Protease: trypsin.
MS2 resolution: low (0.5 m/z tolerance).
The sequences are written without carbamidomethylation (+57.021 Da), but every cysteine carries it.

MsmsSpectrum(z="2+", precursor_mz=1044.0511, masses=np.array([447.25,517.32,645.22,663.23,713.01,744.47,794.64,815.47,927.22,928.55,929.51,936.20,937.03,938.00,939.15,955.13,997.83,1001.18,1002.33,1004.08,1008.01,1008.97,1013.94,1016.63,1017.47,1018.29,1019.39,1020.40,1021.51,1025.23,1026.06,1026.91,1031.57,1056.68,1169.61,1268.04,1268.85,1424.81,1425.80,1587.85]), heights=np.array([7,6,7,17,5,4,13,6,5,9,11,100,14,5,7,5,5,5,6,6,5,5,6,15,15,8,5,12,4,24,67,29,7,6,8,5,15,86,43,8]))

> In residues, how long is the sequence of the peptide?
19 amino acid residues.

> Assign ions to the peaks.
517.32: y5; 645.22: b5-H2O; 663.23: b5; 713.01: y14++; 744.47: y7; 794.64: y15++; 815.47: y8; 928.55: y9; 936.20: y17++; 1031.57: b9; 1056.68: y10; 1169.61: y11; 1424.81: y14; 1425.80: y14 13C; 1587.85: y15

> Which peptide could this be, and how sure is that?
SEPWYPSALQLAQVALASR
Confidence: firm, 99%

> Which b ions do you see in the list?
b5 and b9.

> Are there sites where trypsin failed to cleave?
There are none.

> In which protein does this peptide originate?
Uncharacterized protein (CHLRE_03g148300v5, A0A2K3DVI2), residues 103 to 121.

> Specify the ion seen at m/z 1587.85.
m/z 1587.85 = y15; the last 15 residues (YPSALQLAQVALASR), charge 1+.